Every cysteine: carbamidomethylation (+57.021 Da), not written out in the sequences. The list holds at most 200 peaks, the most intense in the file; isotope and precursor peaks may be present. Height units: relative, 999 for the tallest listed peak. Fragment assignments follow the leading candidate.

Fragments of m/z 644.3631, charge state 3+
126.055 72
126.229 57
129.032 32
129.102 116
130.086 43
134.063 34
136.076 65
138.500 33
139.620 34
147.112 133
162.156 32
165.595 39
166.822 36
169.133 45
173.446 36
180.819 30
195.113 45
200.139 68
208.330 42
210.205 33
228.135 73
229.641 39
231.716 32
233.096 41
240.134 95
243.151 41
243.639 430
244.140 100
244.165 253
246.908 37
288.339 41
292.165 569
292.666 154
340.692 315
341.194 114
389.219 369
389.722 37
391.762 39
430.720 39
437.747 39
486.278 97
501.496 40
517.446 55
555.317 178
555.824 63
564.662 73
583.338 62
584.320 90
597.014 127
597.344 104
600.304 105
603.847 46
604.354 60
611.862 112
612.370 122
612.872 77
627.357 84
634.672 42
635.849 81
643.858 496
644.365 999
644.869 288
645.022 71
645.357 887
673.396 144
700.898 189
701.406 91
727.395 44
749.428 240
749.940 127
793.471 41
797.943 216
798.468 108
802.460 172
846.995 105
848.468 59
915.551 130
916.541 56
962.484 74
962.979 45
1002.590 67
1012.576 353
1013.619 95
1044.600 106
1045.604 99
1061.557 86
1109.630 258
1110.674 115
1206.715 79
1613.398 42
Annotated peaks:
147.112 y1 +K
673.396 y6
1012.576 y9 +PLE
1109.630 y10 +P
555.317 y10^2+
603.847 y11^2+ +P
700.898 y13^2+ +PP
749.428 y14^2+ +P
797.943 y15^2+ +P
240.134 b3 +AAP
129.102 y1-H2O
130.086 y1-NH3
644.365 parent^3+
292.165 internal-PPP
341.194 internal-SPR
389.219 internal-PPPP
555.824 y10^2+ iso1
604.354 y11^2+ iso1
701.406 y13^2+ iso1
Best hit: AAPPPPPPPPPLESSPRVK
ID confidence: near certain, 99%
Mods: none; Theoretical neutral mass: 1930.0676 Da; Error: -0.1 ppm; Bond coverage: 9 of 18; Organism: Homo sapiens; Measured neutral mass: 1930.067 Da

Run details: The sample comes from Homo sapiens. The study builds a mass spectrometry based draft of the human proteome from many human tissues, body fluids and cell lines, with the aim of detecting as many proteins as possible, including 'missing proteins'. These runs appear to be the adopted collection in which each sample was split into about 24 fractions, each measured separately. The digesting enzyme was trypsin. Fragmented by HCD.